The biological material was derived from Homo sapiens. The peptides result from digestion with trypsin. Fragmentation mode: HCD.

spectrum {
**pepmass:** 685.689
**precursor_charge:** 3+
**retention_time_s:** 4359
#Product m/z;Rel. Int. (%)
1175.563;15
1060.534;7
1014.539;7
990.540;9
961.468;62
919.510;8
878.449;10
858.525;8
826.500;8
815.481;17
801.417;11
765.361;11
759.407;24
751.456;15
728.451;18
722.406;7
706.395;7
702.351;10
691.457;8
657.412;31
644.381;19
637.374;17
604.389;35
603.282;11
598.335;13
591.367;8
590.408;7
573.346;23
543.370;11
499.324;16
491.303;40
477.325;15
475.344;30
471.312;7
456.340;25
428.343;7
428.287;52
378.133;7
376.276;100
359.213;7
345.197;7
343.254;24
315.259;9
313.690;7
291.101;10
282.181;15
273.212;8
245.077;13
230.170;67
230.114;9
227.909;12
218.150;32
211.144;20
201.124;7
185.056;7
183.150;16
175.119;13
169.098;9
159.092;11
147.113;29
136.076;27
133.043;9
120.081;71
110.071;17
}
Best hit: (+229.16)-ELTADSDVDEFLDK(+229.16)
Conf.: 99%
Modified residues: a TMT 6/10/11-plex tag on the N-terminus and a TMT 6/10/11-plex tag on K14 | Formula: C84[13C]8H145N17[15N]2O33 | Matched intensity: 41% | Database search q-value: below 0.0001 | Source protein: Carbohydrate sulfotransferase 12 (CHST12, Q9NRB3) | Measured neutral mass: 2054.045 Da
Annotation:
* 376.276 = y1+
* 120.081 = Imm-F
* 230.170 = tag ion
* 961.468 = b7+
* 491.303 = y2+
* 604.389 = y3+
* 759.407 = b5+
* 573.346 = b3+
* 644.381 = b4+
* 1175.563 = b9+
* 751.456 = y4+
* 359.213 = b1+
* 1060.534 = b8+